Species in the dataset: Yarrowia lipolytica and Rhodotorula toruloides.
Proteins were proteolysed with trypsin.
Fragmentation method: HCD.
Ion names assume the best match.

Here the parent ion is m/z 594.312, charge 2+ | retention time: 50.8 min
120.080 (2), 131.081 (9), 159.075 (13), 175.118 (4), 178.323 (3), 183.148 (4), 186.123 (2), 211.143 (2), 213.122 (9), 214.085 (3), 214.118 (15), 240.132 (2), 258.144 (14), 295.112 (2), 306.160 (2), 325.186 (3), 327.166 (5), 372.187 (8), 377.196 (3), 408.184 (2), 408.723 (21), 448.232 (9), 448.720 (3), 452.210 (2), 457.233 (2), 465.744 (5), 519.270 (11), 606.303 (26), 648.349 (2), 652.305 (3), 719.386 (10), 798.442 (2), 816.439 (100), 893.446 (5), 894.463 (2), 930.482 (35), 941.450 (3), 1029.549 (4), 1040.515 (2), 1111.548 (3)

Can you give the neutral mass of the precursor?
With 1.00728 as the proton mass, (m/z − 1.00728) × 2 = 1186.609 Da.

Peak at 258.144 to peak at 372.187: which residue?
Delta = 114.043; match: asparagine (N) (residue mass 114.043).

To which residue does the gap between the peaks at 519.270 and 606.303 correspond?
Measured gap 87.033 versus residue mass 87.032: a match to serine (S).

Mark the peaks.
175.118	y_1 +R
306.160	y_2 +M
377.196	y_3 +A
448.232	y_4 +A
519.270	y_5 +A
606.303	y_6 +S
719.386	y_7 +L
816.439	y_8 +P
408.723	y_8^2+
930.482	y_9 +N
465.744	y_9^2+
1029.549	y_10 +V
159.075	b_2 +SA
258.144	b_3 +V
372.187	b_4 +N
457.233	y_9-NH3^2+
240.132	b_3-H2O
452.210	b_5-NH3
131.081	a_2
183.148	int PL-CO
186.123	int VN-CO
211.143	int PL
214.118	int VN
325.186	int NPL

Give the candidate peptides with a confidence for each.
1) SAVNPLSAAAMR | almost certain

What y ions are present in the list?
y1, y2, y3, y4, y5, y6, y7, y8, y9 and y10.

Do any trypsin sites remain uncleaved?
Missed cleavages: none.

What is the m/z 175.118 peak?
The m/z 175.118 peak is y_1, meaning the last residue (R), charge 1+.